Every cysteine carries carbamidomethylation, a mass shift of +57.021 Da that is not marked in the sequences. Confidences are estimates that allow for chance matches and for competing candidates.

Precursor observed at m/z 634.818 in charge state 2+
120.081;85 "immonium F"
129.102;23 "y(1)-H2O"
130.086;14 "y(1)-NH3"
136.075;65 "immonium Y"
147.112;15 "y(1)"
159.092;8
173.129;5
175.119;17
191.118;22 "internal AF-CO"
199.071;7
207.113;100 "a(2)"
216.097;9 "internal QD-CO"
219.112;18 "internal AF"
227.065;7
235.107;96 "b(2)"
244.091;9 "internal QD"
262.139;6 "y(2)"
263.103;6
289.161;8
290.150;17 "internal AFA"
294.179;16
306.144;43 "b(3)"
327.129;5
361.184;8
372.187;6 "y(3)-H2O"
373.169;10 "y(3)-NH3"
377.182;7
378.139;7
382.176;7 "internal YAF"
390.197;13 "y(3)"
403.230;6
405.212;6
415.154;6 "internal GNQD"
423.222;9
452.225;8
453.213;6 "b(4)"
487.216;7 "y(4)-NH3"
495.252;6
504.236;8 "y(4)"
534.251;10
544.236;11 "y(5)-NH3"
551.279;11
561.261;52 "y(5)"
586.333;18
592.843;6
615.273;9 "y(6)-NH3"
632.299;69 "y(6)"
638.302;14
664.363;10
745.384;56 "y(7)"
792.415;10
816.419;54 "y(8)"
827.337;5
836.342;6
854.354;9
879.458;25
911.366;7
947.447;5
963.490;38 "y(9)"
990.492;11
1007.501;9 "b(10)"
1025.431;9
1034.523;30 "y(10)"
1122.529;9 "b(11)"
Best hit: AYAFALAGNQDK
Probability correct: 99%
PTMs: none
Bond coverage: 10 of 11
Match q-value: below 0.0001
Protein's organism: Homo sapiens
Observed mass: 1267.621 Da
Stretches of unproven order: A1-Y2

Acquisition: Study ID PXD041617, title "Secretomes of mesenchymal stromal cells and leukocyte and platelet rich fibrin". The sample was sourced from Homo sapiens. Recorded for this sample: material: L-PRF conditioned medium; extract: conditioned medium, 3 kDa ultrafiltration. Digestion of the proteins employed trypsin. The measurements used LTQ Orbitrap Elite as the mass spectrometer and HCD for fragmentation.